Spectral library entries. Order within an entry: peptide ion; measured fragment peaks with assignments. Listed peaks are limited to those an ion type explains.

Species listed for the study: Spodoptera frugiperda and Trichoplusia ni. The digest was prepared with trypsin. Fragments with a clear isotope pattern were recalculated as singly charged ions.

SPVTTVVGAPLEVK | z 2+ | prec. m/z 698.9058
129.102: 31 <y(1)-H2O>
147.113: 44 <y(1)>
157.097: 36 <a(2)>
185.092: 71 <b(2)>
284.161: 33 <b(3)>
340.189: 23 <internal PLE>
367.198: 23 <b(4)-H2O>
468.245: 43 <b(5)-H2O>
567.318: 37 <b(6)-H2O>
585.363: 95 <y(5)>
713.426: 84 <y(7)>
911.547: 26 <y(9)>
1012.614: 66 <y(10)>
1113.655: 100 <y(11)>
Est. probability: 0.99

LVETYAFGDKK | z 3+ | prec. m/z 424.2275
120.081: 41 <imm F>
129.102: 64 <y(1)-H2O>
130.086: 19 <y(1)-NH3>
136.076: 93 <imm Y>
147.113: 41 <y(1)>
185.165: 100 <a(2)>
201.123: 25 <internal VE-CO>
213.160: 26 <b(2)>
229.118: 19 <internal VE>
275.208: 69 <y(2)>
336.157: 7 <internal TYA>
447.258: 48 <y(4)>
520.760: 7 <y(9)-H2O^2>
594.325: 96 <y(5)>
665.363: 91 <y(6)>
828.434: 67 <y(7)>
929.475: 51 <y(8)>
Est. probability: 0.99